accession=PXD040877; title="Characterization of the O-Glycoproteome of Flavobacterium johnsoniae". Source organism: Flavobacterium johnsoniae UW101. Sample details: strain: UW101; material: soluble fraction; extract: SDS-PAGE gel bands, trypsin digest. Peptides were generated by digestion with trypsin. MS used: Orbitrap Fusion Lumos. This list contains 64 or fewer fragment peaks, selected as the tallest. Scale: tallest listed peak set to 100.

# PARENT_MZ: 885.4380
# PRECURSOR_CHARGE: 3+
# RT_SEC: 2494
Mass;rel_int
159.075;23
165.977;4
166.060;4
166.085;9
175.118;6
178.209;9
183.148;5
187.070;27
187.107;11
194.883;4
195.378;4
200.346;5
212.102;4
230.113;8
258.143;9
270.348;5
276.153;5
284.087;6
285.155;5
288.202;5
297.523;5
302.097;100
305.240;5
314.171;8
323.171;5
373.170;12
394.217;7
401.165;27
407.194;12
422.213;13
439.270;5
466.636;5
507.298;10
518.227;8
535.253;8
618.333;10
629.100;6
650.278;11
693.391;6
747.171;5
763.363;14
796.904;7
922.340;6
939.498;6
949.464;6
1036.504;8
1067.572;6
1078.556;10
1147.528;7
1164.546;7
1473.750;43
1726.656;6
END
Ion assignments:
- 276.153: y2 +EK
- 407.194: y3 +M
- 535.253: y4 +Q
- 650.278: y5 +D
- 763.363: y6 +L
- 949.464: y8 +SV
- 1164.546: y10 +QS
- 1473.750: y13 +PLV
- 187.070: b2 +DA
- 302.097: b3 +D
- 401.165: b4 +V
- 258.143: y2-H2O
- 518.227: y4-NH3
- 1147.528: y10-NH3
- 796.904: y14-H2O 2+
- 284.087: b3-H2O
- 159.075: a2
- 373.170: a4
- 187.107: internal SV
- 285.155: internal LGN
- 314.171: internal DVV
- 422.213: internal GNLH
Best match: DADVVM(ox)LGNLHPLVQSSVLDQMEK
Conf.: 99%
Modified residues: oxidation on M6
Monoisotopic mass: 2653.3091 Da
Explained intensity: 67%
Backbone bonds with an ion: 11 of 23
Precursor neutral mass: 2653.292 Da
Residues the ladder does not order: D1-A2, V5-H11, P12-V14, Q15-S16, S17-V18, E23-K24